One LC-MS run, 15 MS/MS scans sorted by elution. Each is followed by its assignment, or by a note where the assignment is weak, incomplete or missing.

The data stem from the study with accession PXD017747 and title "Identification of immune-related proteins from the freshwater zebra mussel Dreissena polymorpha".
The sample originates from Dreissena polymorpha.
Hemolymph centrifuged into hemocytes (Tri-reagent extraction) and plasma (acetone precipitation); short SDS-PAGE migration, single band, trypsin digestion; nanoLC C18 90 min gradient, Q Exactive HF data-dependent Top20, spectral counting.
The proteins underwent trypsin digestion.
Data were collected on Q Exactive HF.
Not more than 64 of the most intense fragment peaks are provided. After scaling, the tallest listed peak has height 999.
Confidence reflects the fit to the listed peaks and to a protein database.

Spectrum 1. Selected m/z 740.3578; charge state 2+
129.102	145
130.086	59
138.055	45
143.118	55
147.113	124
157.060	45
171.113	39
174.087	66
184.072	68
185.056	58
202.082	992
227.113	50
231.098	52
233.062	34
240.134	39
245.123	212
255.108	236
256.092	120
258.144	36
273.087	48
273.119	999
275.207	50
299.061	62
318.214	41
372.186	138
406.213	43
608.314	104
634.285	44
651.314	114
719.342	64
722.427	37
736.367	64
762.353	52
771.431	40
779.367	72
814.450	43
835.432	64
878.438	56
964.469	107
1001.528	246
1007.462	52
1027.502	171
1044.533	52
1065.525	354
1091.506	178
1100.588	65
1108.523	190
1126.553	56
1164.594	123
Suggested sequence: NSAVTEVQGM(+15.99)EK(+43.01)K (prob. 0.70)
Annotation: y1-H2O = 129.102; y1-NH3 = 130.086; internal AV-CO = 143.118; y1 = 147.113; internal AV = 171.113; a2 = 174.087; b2-H2O = 184.072; b2-NH3 = 185.056; b2 = 202.082; internal TE = 231.098; internal SAV-H2O = 240.134; a3 = 245.123; b3-H2O = 255.108; b3-NH3 = 256.092; internal SAV = 258.144; b3 = 273.119; y2 = 318.214; b4 = 372.186; y5-NH3 = 634.285; y5 = 651.314; y6-NH3 = 762.353; y6 = 779.367; y7 = 878.438; y9-CH4SO = 1044.533; y9-NH3 = 1091.506; y9 = 1108.523

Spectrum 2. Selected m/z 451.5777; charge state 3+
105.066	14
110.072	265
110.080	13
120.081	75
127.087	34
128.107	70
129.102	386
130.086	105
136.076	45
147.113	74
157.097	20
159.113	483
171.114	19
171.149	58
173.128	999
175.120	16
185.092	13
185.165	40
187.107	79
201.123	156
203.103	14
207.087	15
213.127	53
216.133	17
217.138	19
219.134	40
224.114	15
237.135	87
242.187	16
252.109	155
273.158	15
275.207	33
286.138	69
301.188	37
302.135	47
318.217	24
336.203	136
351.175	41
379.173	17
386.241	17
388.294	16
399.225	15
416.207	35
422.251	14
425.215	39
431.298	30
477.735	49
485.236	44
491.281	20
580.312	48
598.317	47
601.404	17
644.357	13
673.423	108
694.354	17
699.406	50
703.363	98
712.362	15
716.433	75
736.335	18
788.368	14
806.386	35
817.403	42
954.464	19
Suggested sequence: SIVVHNPDGSKLS (prob. 0.85)
Precursor mass error: +1.2 ppm
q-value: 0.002
Annotation: immonium H = 110.072; a2 = 173.128; b2 = 201.123; y2 = 219.134; internal GSK = 273.158; internal VVH = 336.203; internal VHN = 351.175; internal GSKL = 386.241; y9^2 = 477.735; internal PDGSK = 485.236; y5 = 491.281; internal PDGSKL = 598.317; y7 = 703.363; y8 = 817.403; y9 = 954.464

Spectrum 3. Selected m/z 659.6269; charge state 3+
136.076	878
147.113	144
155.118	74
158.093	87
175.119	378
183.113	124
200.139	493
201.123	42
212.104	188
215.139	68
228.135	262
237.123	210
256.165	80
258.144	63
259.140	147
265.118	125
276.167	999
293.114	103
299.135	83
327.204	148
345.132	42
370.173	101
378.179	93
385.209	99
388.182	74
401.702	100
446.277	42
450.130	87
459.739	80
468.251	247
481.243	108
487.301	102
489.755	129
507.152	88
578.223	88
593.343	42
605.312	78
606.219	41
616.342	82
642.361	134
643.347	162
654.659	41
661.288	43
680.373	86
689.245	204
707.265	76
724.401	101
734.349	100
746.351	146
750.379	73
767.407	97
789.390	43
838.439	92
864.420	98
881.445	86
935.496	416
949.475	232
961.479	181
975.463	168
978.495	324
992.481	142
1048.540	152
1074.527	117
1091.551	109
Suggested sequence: C(+57.02)SSDGVTYEPNSSFQK(+43.01)K (prob. 0.90)
Precursor mass error: +0.4 ppm
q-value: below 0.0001
Annotation: immonium Y = 136.076; y1 = 147.113; internal GVT = 258.144; internal PNS = 299.135; y3 = 446.277; b4 = 450.130; y8-NH3^2 = 481.243; y8^2 = 489.755; b5 = 507.152; a6 = 578.223; y4 = 593.343; b6 = 606.219; y5 = 680.373; b7 = 707.265; y6-NH3 = 750.379; y6 = 767.407; y7-NH3 = 864.420; y7 = 881.445; y8-NH3 = 961.479; y8 = 978.495

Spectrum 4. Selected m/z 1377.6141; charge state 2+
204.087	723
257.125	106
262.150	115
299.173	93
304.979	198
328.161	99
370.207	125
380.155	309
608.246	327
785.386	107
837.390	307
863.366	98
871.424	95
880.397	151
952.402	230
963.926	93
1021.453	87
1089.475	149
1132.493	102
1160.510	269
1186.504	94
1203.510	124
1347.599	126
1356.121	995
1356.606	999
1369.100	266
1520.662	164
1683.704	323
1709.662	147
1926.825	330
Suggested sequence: no confident match

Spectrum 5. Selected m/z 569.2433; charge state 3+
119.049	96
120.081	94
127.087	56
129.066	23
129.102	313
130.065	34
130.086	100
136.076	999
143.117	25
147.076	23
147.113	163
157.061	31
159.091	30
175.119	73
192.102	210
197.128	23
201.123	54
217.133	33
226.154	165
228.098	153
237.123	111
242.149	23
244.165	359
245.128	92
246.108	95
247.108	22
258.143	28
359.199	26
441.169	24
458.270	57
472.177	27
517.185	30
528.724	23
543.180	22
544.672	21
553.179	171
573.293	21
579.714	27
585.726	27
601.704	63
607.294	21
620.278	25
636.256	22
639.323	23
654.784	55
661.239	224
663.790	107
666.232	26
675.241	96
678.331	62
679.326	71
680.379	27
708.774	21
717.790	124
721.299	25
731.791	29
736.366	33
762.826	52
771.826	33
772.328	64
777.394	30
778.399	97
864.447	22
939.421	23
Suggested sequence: YTDSHYGQDPFIPK plus a calcium ion in place of two protons (+37.947 Da), site not determined (prob. 0.90)
Annotation: immonium F = 120.081; y1-H2O = 129.102; y1-NH3 = 130.086; immonium Y = 136.076; y1 = 147.113; internal PF-CO = 217.133; y2-H2O = 226.154; a2 = 237.123; y2 = 244.165; internal PF = 245.128; b2-H2O = 247.108; internal TDSH = 441.169; b9-NH3^2 = 544.672; b9^2 = 553.179; b10^2 = 601.704; y10^2 = 620.278; y11-H2O^2 = 654.784; y11^2 = 663.790; b11-H2O^2 = 666.232; b11^2 = 675.241; y12^2 = 721.299; b12^2 = 731.791; y13-H2O^2 = 762.826; y13^2 = 771.826; y8 = 939.421

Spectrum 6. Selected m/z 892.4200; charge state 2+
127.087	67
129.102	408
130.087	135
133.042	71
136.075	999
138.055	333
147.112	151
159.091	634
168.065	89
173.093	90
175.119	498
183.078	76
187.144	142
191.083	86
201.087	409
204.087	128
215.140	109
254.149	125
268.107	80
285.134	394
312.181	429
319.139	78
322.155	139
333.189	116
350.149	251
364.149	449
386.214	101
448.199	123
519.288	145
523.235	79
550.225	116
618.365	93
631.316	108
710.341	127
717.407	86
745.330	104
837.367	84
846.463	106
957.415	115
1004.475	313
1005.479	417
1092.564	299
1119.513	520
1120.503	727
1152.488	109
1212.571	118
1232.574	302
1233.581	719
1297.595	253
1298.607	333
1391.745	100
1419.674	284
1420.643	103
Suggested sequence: EAYWIDC(+57.02)GRPGGSWK with an M+2 precursor (prob. 0.90)
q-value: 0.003
Annotation: y1-H2O = 129.102; y1-NH3 = 130.087; immonium C(cam) = 133.042; immonium Y = 136.075; y1 = 147.112; immonium W = 159.091; a2 = 173.093; b2-H2O = 183.078; b2 = 201.087; y2 = 333.189; b3 = 364.149; b4 = 550.225; y6 = 631.316; y9 = 1004.475; y9 M+1 = 1005.479; y10 = 1119.513; y11 = 1232.574; y11 M+1 = 1233.581

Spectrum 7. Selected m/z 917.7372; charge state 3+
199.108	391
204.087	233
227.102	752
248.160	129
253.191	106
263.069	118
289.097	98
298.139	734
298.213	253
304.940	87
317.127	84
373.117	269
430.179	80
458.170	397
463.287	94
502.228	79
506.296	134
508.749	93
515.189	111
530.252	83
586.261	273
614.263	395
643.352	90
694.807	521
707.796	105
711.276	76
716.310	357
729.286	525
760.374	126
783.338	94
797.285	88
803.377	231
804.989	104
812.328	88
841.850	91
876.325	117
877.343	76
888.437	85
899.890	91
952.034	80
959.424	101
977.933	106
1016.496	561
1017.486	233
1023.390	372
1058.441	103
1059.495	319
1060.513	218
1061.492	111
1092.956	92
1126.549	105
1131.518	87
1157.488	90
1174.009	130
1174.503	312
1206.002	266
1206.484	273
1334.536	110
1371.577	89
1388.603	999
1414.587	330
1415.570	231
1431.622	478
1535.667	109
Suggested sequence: unidentified

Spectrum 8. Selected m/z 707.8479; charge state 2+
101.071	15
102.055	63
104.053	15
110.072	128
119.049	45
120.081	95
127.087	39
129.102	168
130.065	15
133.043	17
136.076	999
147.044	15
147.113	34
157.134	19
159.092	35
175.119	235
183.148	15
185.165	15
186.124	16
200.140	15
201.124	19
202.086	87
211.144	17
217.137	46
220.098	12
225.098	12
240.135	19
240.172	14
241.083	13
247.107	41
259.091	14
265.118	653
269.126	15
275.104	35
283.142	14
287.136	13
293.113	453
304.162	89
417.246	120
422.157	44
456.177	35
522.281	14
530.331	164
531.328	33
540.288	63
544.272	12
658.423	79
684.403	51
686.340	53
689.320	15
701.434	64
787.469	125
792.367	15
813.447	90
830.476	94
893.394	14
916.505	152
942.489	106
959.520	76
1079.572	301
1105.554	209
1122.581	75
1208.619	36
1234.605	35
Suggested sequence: YEYEEK(+43.01)LLER (prob. 0.90)
Precursor mass error: +2.6 ppm
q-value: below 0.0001
Annotation: immonium E = 102.055; immonium Y = 136.076; y1 = 175.119; internal EE-H2O = 241.083; internal EE = 259.091; a2 = 265.118; b2-H2O = 275.104; y2-NH3 = 287.136; b2 = 293.113; y2 = 304.162; y3 = 417.246; internal EYE = 422.157; b3 = 456.177; y4 = 530.331; y5-NH3 = 684.403; y5 = 701.434; y6-NH3 = 813.447; y6 = 830.476; y7-NH3 = 942.489; y7 = 959.520; y8-NH3 = 1105.554; y8 = 1122.581; y9-NH3 = 1234.605

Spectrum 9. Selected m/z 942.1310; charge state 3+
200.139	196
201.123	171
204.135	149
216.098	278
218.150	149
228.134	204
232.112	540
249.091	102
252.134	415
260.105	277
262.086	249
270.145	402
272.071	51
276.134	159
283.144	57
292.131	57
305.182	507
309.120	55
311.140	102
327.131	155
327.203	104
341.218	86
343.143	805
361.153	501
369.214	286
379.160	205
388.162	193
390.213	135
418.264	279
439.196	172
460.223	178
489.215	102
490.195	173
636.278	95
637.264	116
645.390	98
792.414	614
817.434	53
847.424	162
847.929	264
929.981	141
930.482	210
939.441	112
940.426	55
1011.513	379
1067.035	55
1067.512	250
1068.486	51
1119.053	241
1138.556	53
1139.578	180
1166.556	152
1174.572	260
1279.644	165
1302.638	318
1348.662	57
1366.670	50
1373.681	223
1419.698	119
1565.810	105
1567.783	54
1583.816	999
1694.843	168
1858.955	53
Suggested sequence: VTC(+57.02)VQSQYFQPLAYQH(+57.02)GDQVLSAK (prob. 0.70)
Annotation: y2-H2O = 200.139; b2 = 201.123; internal QS = 216.098; y2 = 218.150; internal VQ = 228.134; internal C(+57.02)V-CO = 232.112; internal C(+57.02)V = 260.105; internal TC(+57.02) = 262.086; internal FQ = 276.134; internal YF-CO = 283.144; internal QY = 292.131; y3 = 305.182; internal YF = 311.140; internal QVL = 341.218; b3-H2O = 343.143; b3 = 361.153; internal SQY = 379.160; internal C(+57.02)VQ = 388.162; y4 = 418.264; internal QYF = 439.196; b4 = 460.223; internal TC(+57.02)VQ = 489.215; y6 = 645.390; y14^2 = 792.414; y8 = 817.434; y15-H2O^2 = 847.424; y15-NH3^2 = 847.929; y16^2 = 929.981; y16^2 M+1 = 930.482; y9 = 1011.513; y18-NH3^2 = 1067.035; y19^2 = 1119.053; y10 = 1139.578; y20-NH3^2 = 1174.572; y11 = 1302.638; y12 = 1373.681; y14-H2O = 1565.810; y14 = 1583.816; y15-NH3 = 1694.843; y16 = 1858.955

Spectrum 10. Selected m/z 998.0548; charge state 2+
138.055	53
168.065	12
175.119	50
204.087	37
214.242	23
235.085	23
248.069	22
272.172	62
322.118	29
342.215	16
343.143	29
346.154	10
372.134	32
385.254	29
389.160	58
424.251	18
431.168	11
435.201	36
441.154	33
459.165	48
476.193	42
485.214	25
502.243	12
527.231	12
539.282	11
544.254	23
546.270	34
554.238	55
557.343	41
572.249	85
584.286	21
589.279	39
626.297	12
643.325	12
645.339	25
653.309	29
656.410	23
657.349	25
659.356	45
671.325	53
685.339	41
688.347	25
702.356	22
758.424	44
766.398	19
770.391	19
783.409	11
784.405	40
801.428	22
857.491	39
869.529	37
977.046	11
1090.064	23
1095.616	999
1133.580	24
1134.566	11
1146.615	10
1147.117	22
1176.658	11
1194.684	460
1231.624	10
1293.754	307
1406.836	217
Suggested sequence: ISC(+57.02)GK(+43.01)LVVPENVVATLPR (prob. 0.90)
Precursor mass error: -1.6 ppm
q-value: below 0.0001
Annotation: y1 = 175.119; internal SC(+57.02) = 248.069; y2 = 272.172; internal GK(+43.01)L = 342.215; b3-H2O = 343.143; y3 = 385.254; internal C(+57.02)GK(+43.01) = 389.160; internal SC(+57.02)GK(+43.01) = 476.193; internal C(+57.02)GK(+43.01)L = 502.243; internal PENVV = 539.282; y5 = 557.343; b5-NH3 = 572.249; b5 = 589.279; y6 = 656.410; b6-NH3 = 685.339; b6 = 702.356; b7-NH3 = 784.405; b7 = 801.428; y8 = 869.529; y10 = 1095.616; y11 = 1194.684; y12 = 1293.754; y13 = 1406.836

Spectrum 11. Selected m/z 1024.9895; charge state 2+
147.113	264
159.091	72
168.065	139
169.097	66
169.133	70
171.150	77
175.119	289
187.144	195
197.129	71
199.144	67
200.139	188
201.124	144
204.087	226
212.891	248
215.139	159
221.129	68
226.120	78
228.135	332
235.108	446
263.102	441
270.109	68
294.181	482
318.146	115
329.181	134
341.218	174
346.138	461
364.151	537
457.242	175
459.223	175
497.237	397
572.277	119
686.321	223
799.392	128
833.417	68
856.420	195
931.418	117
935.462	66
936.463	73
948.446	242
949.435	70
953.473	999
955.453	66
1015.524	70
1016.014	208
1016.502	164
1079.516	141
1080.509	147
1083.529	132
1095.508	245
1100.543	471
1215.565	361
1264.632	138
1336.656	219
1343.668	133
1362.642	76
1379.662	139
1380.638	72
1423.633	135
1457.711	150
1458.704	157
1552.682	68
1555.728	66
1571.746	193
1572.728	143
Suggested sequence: DFTLNNKDFPGLNDYFK with an M+1 precursor (prob. 0.99)
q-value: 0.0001
Annotation: y1 = 147.113; internal TL-CO = 187.144; internal TL-H2O = 197.129; internal LN-CO = 200.139; internal TL = 215.139; internal LN = 228.135; a2 = 235.108; b2 = 263.102; y2 = 294.181; internal TLN = 329.181; b3-H2O = 346.138; b3 = 364.151; y3 = 457.242; b4-H2O = 459.223; internal PGLND = 497.237; y4 = 572.277; y5 = 686.321; y6 = 799.392; b7 = 833.417; y7 = 856.420; b8-NH3 = 931.418; y8-H2O = 935.462; y8-H2O M+1 = 936.463; b8 = 948.446; y8 = 953.473; y9-NH3 = 1083.529; b9 = 1095.508; y9 = 1100.543; y10 = 1215.565; y11 = 1343.668; y12 = 1457.711; b13-H2O = 1458.704; y13 = 1571.746

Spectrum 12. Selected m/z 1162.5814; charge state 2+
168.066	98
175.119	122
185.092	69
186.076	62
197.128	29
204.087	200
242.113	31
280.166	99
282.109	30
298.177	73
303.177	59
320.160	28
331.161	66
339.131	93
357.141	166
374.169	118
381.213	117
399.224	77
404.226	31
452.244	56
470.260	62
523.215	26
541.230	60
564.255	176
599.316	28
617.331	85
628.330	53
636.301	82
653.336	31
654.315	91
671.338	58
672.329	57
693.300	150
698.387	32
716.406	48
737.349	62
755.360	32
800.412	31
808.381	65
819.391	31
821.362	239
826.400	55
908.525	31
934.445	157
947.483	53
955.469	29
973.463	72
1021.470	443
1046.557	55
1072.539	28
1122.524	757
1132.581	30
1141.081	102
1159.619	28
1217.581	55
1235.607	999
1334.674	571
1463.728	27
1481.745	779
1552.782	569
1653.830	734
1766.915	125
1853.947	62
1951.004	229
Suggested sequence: K(+43.01)SDPSLTAFVLTSLQEC(+57.02)TQR (prob. 0.60); alternatively (+43.01)-KSDPSLTAFVLTSLQEC(+57.02)TQR (prob. 0.30)
Positional isomers that this scan does not fully resolve.
Annotation (best match): y1 = 175.119; internal PS = 185.092; b2-NH3 = 242.113; internal PSL-H2O = 280.166; internal PSL = 298.177; y2 = 303.177; internal TAF = 320.160; b3-NH3 = 357.141; b3 = 374.169; internal PSLT = 399.224; y3 = 404.226; internal PSLTA = 470.260; b5-NH3 = 541.230; y4 = 564.255; internal PSLTAF = 617.331; b6-NH3 = 654.315; b6 = 671.338; y5 = 693.300; b7-NH3 = 755.360; y6 = 821.362; b8-NH3 = 826.400; y7 = 934.445; b9-NH3 = 973.463; y8 = 1021.470; b10-NH3 = 1072.539; y9 = 1122.524; y10 = 1235.607; y11 = 1334.674; y12-H2O = 1463.728; y12 = 1481.745; y13 = 1552.782; y14 = 1653.830; y15 = 1766.915; y16 = 1853.947; y17 = 1951.004

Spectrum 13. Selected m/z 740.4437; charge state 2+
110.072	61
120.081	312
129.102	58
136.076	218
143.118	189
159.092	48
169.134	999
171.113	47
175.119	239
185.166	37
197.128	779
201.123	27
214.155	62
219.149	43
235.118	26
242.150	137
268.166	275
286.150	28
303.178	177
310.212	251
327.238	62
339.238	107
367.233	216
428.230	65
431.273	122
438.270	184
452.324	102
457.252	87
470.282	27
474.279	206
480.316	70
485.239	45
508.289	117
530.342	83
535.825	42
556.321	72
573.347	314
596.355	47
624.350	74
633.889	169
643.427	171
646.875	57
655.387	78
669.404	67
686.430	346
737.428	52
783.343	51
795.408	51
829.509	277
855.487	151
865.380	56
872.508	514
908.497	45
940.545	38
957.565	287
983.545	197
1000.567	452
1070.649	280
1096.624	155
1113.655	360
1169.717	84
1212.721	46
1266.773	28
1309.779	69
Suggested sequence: GLPVLQWLVK(+43.01)QR (prob. 0.90)
Precursor mass error: +0.5 ppm
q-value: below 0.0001
Annotation: a2 = 143.118; immonium W = 159.092; internal PV-CO = 169.134; b2 = 171.113; y1 = 175.119; internal PV = 197.128; internal LQ-CO = 214.155; internal LQ = 242.150; b3 = 268.166; y2-NH3 = 286.150; y2 = 303.178; internal LPV = 310.212; a4 = 339.238; b4 = 367.233; internal LQW = 428.230; internal PVLQ = 438.270; a5 = 452.324; y3-NH3 = 457.252; y3 = 474.279; b5 = 480.316; y4-NH3 = 556.321; y4 = 573.347; internal PVLQW = 624.350; y10-NH3^2 = 646.875; y10^2 = 655.387; y5-NH3 = 669.404; y5 = 686.430; y6-NH3 = 855.487; y6 = 872.508; y7-NH3 = 983.545; y7 = 1000.567; y8-NH3 = 1096.624; y8 = 1113.655; y9 = 1212.721; y10 = 1309.779

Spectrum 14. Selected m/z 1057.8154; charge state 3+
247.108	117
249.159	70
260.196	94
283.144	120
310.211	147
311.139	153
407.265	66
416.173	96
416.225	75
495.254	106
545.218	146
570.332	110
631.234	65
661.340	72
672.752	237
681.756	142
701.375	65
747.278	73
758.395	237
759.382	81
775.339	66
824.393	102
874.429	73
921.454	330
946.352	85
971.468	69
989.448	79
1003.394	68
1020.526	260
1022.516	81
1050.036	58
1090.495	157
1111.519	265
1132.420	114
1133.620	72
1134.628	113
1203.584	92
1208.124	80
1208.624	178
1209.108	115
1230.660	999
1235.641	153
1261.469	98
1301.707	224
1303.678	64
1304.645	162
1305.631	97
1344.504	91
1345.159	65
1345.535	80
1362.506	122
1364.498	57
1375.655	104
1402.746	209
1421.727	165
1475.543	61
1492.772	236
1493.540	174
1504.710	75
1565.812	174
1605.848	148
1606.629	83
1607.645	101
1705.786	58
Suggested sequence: MFNEPQGC(+57.02)GEQ(-17.03)TMIYTAPIVYGMYFLK (prob. 0.50); alternatively MFN(-17.03)EPQGC(+57.02)GEQTMIYTAPIVYGMYFLK (prob. 0.15); alternatively MFNEPQ(-17.03)GC(+57.02)GEQTMIYTAPIVYGMYFLK (prob. 0.05)
Positional isomers that this scan does not fully resolve.
Annotation (best match): y2 = 260.196; internal YF-CO = 283.144; internal PIV = 310.211; internal YF = 311.139; y3 = 407.265; y4 = 570.332; internal PIVYGM = 661.340; y5 = 701.375; y6 = 758.395; y7 = 921.454; b8-H2O = 946.352; b9-H2O = 1003.394; y8 = 1020.526; b10-H2O = 1132.420; y9 = 1133.620; y10 = 1230.660; b11 = 1261.469; y11 = 1301.707; b12-H2O = 1344.504; b12 = 1362.506; y12 = 1402.746; b13-H2O = 1475.543; b13 = 1493.540; y13 = 1565.812; b14 = 1606.629; b14 M+1 = 1607.645

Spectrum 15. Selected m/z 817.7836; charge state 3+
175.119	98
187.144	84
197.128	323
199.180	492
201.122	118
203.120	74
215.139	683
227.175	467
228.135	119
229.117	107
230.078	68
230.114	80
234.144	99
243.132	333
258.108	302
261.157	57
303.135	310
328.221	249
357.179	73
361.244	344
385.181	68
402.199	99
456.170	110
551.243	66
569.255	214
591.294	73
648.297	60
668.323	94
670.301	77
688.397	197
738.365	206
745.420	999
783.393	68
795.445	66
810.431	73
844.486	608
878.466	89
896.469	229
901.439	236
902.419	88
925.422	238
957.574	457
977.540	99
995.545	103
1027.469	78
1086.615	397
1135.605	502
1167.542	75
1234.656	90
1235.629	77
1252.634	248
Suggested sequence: LLTPENN(+0.98)IVQEIEIVGNNVTLK (prob. 0.55); alternatively LLTPEN(+0.98)NIVQEIEIVGNNVTLK (prob. 0.40)
Positional isomers that this scan does not fully resolve.
Annotation (best match): internal LT-CO = 187.144; internal LT-H2O = 197.128; a2 = 199.180; internal VT = 201.122; internal LT = 215.139; b2 = 227.175; internal VQ = 228.135; internal N(+0.98)I = 229.117; internal NN(+0.98) = 230.078; internal QE-CO = 230.114; internal EI = 243.132; internal QE = 258.108; b3 = 328.221; internal VQE = 357.179; y3 = 361.244; internal VGNN = 385.181; internal PENN(+0.98) = 456.170; internal PENN(+0.98)I = 569.255; internal PENN(+0.98)IV = 668.323; y6 = 688.397; y7 = 745.420; b7 = 783.393; y8 = 844.486; b8-H2O = 878.466; b8 = 896.469; y9 = 957.574; b9-H2O = 977.540; b9 = 995.545; y10 = 1086.615; b11-NH3 = 1235.629; b11 = 1252.634